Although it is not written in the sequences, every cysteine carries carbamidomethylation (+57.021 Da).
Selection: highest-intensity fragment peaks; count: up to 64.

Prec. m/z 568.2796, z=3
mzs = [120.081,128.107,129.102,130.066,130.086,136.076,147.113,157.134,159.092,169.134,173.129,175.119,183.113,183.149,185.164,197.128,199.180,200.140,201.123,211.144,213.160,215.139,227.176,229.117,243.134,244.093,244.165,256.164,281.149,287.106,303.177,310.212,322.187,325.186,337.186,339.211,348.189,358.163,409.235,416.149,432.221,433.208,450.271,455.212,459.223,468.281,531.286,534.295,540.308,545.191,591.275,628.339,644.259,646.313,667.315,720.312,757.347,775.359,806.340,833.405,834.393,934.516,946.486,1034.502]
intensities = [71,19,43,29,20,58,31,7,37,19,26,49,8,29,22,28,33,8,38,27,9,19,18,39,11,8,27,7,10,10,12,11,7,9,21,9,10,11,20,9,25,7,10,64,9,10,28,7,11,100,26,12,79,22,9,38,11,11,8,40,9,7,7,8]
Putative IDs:
  (+26)-MEEEVLLLEDQNSK	fairly confident
PTMs: an acetaldehyde adduct on the N-terminus; Mass error: +2.3 ppm; Share of listed intensity explained: 31%; Backbone bonds with an ion: 10 of 13; Order taken from the database: M1-E2, D10-Q11, N12-S13
Labelled peaks:
y(1)	147.113
y(3)	348.189
y(5)	591.275
y(6)	720.312
y(7)	833.405
y(8)	946.486
b(2)	287.106
b(3)	416.149
b(4)	545.191
b(5)	644.259
b(6)	757.347
y(1)-H2O	129.102
y(1)-NH3	130.086
y(4)-NH3	459.223
internal EEV	358.163

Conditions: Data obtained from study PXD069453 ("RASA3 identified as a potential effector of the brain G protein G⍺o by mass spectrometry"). The sample was sourced from Mus musculus. The sample: material: whole brain lysate immunoprecipitate; treatment: control IgG IP; extract: gel plug in-gel tryptic digest. The protease here was trypsin. Acquisition was done on Q Exactive Plus.